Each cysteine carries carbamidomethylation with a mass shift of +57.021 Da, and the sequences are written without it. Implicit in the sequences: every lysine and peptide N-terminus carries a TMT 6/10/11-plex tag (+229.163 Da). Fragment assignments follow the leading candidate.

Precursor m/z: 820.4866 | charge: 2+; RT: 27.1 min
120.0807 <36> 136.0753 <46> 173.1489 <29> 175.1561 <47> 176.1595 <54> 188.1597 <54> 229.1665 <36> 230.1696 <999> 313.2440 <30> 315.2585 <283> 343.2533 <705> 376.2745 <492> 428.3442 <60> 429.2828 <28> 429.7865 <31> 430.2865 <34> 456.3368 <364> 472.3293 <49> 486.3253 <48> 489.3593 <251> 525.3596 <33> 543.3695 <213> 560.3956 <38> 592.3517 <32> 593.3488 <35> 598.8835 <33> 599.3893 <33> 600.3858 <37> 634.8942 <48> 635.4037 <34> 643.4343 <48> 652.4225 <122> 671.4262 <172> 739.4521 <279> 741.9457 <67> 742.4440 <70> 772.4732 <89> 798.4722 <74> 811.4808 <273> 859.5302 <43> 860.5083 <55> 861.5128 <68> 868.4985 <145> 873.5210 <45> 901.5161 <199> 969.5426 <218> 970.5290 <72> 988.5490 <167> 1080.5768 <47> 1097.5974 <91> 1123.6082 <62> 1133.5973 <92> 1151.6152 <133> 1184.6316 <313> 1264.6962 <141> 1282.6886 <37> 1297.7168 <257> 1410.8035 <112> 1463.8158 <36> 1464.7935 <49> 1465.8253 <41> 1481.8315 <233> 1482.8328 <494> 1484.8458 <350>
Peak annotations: y1+ at 376.2745, y2+ at 489.3593, y3+ at 652.4225, y4+ at 739.4521, y5+ at 868.4985, y6+ at 969.5426, y7+ at 1097.5974, y8+ at 1184.6316, y9+ at 1297.7168, b1+ at 343.2533, b2+ at 456.3368, b3+ at 543.3695, b4+ at 671.4262, b5+ at 772.4732, b6+ at 901.5161, b7+ at 988.5490, b8+ at 1151.6152, b9+ at 1264.6962, y2-NH3+ at 472.3293, y7-NH3+ at 1080.5768, b3-H2O+ at 525.3596, b7-H2O+ at 970.5290, b8-H2O+ at 1133.5973, a1+ at 315.2585, a2+ at 428.3442, a4+ at 643.4343, a6+ at 873.5210, precursor-H2O++ at 811.4808, imm Y at 136.0753, cleaved tag at 230.1696
Hits:
1. LLSQTESYLK (prob. 99%)
Chemical formula: C69[13C]8H128N14[15N]2O22
Calculated monoisotopic mass: 1638.9598 Da
Precursor mass error: -0.7 ppm
Share of listed intensity explained: 72%
Backbone bonds with an ion: 9 of 9
Species: Gallus gallus
Residues the ladder does not order: none

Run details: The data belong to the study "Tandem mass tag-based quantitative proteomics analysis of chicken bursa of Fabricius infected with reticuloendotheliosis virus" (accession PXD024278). Biological source: Gallus gallus. Sample conditions: strain: specific-pathogen-free chicken; material: bursa of Fabricius; fraction: 8. The protease used was trypsin. Measured on Q Exactive Plus (HCD).